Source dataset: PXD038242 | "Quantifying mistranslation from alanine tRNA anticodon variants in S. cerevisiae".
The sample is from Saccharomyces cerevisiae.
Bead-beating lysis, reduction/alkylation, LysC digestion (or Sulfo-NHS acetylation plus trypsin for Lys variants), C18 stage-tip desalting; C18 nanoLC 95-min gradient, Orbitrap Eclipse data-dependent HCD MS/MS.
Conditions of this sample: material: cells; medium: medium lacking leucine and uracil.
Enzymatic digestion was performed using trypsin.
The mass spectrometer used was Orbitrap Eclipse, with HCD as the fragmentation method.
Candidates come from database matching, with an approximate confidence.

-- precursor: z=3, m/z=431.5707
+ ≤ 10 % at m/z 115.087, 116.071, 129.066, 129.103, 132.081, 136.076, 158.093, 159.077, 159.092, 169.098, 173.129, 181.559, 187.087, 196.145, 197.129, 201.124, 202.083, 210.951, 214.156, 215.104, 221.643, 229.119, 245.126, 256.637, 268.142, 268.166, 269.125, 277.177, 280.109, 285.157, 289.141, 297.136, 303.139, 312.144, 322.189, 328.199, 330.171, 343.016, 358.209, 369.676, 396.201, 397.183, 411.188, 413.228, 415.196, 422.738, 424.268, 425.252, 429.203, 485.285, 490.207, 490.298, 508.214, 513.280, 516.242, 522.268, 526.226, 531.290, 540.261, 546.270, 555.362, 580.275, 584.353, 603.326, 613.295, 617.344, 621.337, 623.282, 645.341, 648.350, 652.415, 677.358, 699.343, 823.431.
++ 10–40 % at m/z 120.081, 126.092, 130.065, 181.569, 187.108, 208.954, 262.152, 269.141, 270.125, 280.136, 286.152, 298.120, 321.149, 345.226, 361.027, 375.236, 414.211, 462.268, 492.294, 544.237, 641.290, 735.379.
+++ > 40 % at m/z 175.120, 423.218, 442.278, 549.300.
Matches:
1. EREEPPLPK[Acetyl]R (very strong, 99%)
Modifications: acetylation on K9
Chemical formula: C56H93N17O18
Calculated monoisotopic mass: 1291.6884 Da
From protein: RNA annealing protein YRA2 (YRA2, P36036)
Organism: Saccharomyces cerevisiae
Measured neutral mass: 1291.690 Da
Labelled peaks: y1 at 175.120, y2 at 345.226, y3 at 442.278, y3^2 at 221.643, y4 at 555.362, y5 at 652.415, y6^2 at 375.236, b2 at 286.152, b3 at 415.196, b4 at 544.237, b5 at 641.290, b5^2 at 321.149, b6^2 at 369.676, y1-NH3 at 158.093, y2-NH3 at 328.199, y3-H2O at 424.268, y3-NH3 at 425.252, b2-H2O at 268.142, b2-NH3 at 269.125, b3-H2O at 397.183, b4-H2O at 526.226, b5-H2O at 623.282, b5-H2O^2 at 312.144, a4 at 516.242, a5 at 613.295, K(ac)-NH3 immonium at 126.092